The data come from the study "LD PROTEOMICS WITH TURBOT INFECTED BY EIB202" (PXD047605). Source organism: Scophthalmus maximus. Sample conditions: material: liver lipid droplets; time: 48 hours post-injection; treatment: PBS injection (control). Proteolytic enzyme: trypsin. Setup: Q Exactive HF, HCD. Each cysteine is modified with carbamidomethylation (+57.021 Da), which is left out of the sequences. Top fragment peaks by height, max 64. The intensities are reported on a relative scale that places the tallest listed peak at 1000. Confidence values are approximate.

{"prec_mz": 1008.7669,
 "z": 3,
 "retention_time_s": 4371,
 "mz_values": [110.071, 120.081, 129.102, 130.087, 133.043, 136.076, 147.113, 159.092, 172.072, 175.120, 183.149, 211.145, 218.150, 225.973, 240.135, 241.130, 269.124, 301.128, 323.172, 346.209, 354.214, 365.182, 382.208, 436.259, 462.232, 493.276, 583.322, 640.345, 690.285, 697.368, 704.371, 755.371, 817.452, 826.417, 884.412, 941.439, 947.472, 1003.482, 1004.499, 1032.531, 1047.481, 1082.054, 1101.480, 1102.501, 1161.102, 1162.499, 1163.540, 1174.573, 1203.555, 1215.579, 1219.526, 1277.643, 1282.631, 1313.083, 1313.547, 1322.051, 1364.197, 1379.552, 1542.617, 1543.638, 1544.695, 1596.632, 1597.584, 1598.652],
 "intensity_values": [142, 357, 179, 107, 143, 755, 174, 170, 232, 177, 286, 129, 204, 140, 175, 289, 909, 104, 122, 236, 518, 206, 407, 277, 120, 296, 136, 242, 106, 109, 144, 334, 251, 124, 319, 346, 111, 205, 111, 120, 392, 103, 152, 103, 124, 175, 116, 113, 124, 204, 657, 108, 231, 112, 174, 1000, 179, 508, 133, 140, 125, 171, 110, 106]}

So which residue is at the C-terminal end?
Lysine, K.

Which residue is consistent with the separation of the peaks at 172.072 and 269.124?
The spacing comes out at 97.052. That corresponds to proline (P), residue mass 97.053.

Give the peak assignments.
147.113: y1
218.150: y2
346.209: y3
493.276: y4
640.345: y5
755.371: y6
884.412: y7
1047.481: y8
1162.499: y9
1219.526: y10
1379.552: y11
690.285: y11(2+)
1542.617: y12
1322.051: y21(2+)
172.072: b2
269.124: b3
382.208: b4
704.371: b7
817.452: b8
129.102: y1-H2O
130.087: y1-NH3
1313.547: y21-NH3(2+)
365.182: b4-NH3
462.232: b5-NH3
241.130: a3
354.214: a4
183.149: int PL-CO
211.145: int PL
323.172: int PPQ
583.322: int PPQIF
697.368: int PPQIFN
120.081: immonium F
133.043: immonium C(cam)
136.076: immonium Y

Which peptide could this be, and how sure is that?
GNPLPPQIFNEDCYCGDYEDFFQAK - near certain, 99%

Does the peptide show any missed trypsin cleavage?
None present.

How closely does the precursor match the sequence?
A theoretical m/z of 1008.7653 puts the error at +1.5 ppm.

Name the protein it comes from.
Soluble scavenger receptor cysteine-rich domain-containing protein SSC5D (SMAX5B_008157, A0A2U9CTD0), residues 62 to 86 (not unique: other genes encoding it, 2).

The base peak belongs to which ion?
The ion y21(2+) gives the peak at m/z 1322.051; it corresponds to the last 21 residues (PPQIFNEDCYCGDYEDFFQAK), charge 2+.